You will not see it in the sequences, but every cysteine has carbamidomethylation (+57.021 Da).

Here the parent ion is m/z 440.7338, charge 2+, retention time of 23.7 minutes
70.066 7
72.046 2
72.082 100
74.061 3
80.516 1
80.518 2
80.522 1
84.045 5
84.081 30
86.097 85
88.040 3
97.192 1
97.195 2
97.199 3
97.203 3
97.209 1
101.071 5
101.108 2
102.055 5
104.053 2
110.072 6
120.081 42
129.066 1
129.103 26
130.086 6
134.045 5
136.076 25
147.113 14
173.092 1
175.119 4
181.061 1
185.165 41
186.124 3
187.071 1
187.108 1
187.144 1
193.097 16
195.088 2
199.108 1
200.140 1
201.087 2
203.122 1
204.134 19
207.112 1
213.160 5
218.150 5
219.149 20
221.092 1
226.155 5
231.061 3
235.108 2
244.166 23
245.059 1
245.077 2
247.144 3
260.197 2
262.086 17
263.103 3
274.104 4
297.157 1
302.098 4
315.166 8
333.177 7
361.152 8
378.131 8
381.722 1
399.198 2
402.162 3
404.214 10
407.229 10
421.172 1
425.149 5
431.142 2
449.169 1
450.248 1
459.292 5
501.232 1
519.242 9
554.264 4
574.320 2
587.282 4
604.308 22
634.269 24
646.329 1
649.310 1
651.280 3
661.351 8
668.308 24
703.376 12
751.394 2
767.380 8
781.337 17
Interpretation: LVNM[+15.9949]YPK
Confidence in the match: 99%
Formula: C40H65N9O11S; Monoisotopic mass: 879.4524 Da; Mass error: +0.7 ppm; Explained intensity: 60%; Cleavages seen: 6 of 6; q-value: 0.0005; Stretches of unproven order: none
Peaks accounted for:
y1: 147.11
y2: 244.17
y3: 407.23
y4: 554.26
y5: 668.31
y6: 767.38
b2: 213.16
y1-H2O: 129.10
y1-NH3: 130.09
y2-H2O: 226.16
y5-CH4SO: 604.31
y5-NH3: 651.28
y6-CH4SO: 703.38
a2: 185.17
internal NM[+15.9949]: 262.09
internal VNM[+15.9949]: 361.15
internal NM[+15.9949]Y: 425.15
imm(P): 70.07
imm(V): 72.08
imm(K-NH3): 84.08
imm(L/I): 86.10
imm(K): 101.11
imm(M): 104.05
imm(Y): 136.08
Probable second peptide in the scan: VFDDAEGK, charge 2, m/z 440.71; its peaks: y2 204.13, b2 247.14, y3 333.18, y4 404.21, y5 519.24, y6 634.27, y7 781.34

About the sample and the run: Enzymatic digestion was performed using trypsin. Data were collected on Q Exactive.